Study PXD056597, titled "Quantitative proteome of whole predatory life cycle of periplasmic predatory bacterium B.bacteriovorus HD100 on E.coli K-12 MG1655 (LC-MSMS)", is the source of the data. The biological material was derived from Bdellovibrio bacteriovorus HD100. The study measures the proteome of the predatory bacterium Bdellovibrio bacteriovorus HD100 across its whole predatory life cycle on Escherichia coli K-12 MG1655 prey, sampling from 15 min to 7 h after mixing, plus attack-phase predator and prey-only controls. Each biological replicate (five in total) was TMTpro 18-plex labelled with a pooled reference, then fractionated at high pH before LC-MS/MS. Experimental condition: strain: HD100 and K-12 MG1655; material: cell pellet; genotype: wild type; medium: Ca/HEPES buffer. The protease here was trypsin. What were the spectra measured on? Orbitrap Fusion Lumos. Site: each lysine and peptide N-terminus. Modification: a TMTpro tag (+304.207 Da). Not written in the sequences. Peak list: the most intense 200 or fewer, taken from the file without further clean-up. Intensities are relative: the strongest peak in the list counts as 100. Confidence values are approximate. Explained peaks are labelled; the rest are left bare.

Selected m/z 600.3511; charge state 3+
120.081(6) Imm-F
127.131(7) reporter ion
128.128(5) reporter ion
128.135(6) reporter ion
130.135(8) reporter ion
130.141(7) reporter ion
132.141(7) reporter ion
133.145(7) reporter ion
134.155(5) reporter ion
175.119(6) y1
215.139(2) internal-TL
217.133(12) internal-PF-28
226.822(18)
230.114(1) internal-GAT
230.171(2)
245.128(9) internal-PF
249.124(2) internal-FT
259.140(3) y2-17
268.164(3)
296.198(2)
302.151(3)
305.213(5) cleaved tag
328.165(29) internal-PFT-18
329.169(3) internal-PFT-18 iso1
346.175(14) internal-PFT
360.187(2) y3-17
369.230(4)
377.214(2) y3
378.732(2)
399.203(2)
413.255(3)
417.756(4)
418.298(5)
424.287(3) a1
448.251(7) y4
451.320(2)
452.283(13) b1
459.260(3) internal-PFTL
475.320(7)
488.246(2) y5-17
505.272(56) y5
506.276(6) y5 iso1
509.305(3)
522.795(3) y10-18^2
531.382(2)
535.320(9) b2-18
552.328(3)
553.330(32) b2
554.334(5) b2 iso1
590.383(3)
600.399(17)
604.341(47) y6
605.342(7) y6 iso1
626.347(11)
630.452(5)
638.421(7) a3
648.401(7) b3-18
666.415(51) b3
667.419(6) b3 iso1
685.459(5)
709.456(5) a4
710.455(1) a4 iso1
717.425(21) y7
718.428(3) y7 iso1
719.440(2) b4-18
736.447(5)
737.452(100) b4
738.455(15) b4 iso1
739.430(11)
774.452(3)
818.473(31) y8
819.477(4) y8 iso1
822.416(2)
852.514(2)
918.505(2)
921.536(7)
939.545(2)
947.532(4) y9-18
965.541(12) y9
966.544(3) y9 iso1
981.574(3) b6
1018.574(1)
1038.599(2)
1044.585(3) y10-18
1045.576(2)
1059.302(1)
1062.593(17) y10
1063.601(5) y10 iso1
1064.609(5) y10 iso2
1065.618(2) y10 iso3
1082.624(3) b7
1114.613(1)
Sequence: FTLAPFTLVGATTR (firm)
Modifications: only the fixed ones | Molecular formula: C78[13C]7H136N18[15N]2O22 | Theoretical neutral mass: 1798.0314 Da | Precursor mass error: +0.1 ppm | Intensity explained: 82% | Cleavages seen: 12 of 13 | Protein's organism: Bdellovibrio bacteriovorus | Observed mass: 1798.031 Da